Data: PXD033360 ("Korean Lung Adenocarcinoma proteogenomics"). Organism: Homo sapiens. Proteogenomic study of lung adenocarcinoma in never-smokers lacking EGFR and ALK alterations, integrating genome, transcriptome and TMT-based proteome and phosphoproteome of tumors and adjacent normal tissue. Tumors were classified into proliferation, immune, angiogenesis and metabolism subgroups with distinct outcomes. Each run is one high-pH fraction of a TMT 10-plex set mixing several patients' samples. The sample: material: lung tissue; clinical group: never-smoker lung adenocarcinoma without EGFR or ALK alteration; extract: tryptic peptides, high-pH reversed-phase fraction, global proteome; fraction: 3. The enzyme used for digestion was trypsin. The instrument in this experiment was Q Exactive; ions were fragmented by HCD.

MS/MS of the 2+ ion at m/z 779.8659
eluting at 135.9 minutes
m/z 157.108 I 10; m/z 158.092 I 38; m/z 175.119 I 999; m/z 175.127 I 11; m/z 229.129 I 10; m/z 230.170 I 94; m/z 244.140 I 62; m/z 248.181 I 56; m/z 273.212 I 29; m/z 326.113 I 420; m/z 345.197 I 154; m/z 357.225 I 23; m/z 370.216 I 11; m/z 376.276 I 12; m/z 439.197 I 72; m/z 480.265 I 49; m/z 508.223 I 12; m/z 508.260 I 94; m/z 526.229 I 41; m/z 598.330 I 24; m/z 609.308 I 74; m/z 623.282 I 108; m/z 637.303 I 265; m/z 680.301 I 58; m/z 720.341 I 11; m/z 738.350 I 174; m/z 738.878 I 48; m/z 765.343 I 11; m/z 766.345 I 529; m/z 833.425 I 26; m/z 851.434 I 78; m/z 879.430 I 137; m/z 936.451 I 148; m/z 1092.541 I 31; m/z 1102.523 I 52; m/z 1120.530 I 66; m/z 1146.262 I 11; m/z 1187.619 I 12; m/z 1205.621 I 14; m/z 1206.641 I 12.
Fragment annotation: 157.11 (y1-H2O) | 158.09 (y1-NH3) | 175.12 (y1) | 230.17 (intact tag) | 326.11 (y2) | 345.20 (b1) | 439.20 (y3) | 480.27 (a2) | 508.22 (y4-H2O) | 508.26 (b2) | 526.23 (y4) | 609.31 (a3) | 623.28 (y5) | 637.30 (b3) | 680.30 (y6) | 738.35 (a4) | 766.35 (b4) | 851.43 (a5) | 879.43 (b5) | 936.45 (b6) | 1092.54 (a8) | 1102.52 (b8-H2O) | 1120.53 (b8)
Possible peptides:
- [+229.1629]-DYEEIGPSIC[+47.9847]R [highly likely]
Modified residues: a TMT 6/10/11-plex tag on the N-terminus and trioxidation on C10 | Theoretical neutral mass: 1557.7184 Da | Precursor error: -0.7 ppm | Explained intensity: 91% | Backbone bonds with an ion: 10 of 10 | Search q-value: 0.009 | Organism: Homo sapiens | Residues whose order the peaks leave open: none